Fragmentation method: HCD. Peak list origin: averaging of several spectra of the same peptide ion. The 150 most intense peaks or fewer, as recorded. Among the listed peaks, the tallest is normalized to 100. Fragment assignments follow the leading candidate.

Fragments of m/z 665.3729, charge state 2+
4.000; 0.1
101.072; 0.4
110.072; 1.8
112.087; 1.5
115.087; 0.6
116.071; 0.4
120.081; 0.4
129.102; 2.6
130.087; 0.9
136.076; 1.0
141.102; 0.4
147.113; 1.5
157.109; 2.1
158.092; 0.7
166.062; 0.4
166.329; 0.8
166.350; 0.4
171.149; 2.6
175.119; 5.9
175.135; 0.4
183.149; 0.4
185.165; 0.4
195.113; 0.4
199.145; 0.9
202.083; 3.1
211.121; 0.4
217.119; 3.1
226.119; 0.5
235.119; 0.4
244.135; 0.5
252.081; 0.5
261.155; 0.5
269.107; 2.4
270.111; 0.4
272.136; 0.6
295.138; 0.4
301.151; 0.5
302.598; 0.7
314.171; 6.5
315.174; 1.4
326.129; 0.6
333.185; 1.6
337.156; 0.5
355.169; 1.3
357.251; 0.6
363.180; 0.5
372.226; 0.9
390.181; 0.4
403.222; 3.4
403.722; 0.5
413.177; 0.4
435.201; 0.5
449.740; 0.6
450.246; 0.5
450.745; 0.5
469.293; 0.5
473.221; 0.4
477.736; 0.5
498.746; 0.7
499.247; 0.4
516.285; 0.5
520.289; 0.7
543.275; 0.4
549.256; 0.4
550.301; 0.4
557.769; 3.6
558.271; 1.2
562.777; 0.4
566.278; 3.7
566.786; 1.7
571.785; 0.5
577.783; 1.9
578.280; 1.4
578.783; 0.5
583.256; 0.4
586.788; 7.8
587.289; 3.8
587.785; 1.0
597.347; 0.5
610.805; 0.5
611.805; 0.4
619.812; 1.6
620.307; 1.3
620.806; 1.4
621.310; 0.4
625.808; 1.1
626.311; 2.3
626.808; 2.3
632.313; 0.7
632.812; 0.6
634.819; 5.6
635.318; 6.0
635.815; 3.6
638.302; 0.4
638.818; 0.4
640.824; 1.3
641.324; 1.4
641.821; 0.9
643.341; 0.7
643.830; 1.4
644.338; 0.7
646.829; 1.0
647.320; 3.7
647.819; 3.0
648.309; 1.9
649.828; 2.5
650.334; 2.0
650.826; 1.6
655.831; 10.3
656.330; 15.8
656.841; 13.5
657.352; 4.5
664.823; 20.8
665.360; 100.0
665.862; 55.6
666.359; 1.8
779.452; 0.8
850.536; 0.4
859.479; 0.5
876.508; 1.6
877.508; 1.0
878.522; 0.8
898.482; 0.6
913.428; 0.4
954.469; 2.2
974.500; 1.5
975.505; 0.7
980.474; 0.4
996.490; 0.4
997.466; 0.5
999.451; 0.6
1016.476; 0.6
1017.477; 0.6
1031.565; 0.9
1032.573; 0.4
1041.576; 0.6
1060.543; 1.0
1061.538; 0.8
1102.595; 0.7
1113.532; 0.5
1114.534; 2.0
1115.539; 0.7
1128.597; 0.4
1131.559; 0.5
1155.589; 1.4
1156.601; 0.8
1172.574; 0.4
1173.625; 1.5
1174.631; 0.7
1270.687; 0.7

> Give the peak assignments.
ion	m/z
y1	175.119
y9	1031.565
y9++	516.285
y10	1102.595
y11	1173.625
b8	779.452
b9	878.522
b10	1041.576
y1-H2O	157.109
y1-NH3	158.092
y2-NH3	272.136
y3-NH3	435.201
y5-NH3	648.309
b2-NH3	211.121
a9	850.536
immonium R-NH3	112.087
immonium Y	136.076
y9 M+1	1032.573
y11 M+1	1174.631

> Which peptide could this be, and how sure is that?
RAAPAVVNVYNR 99%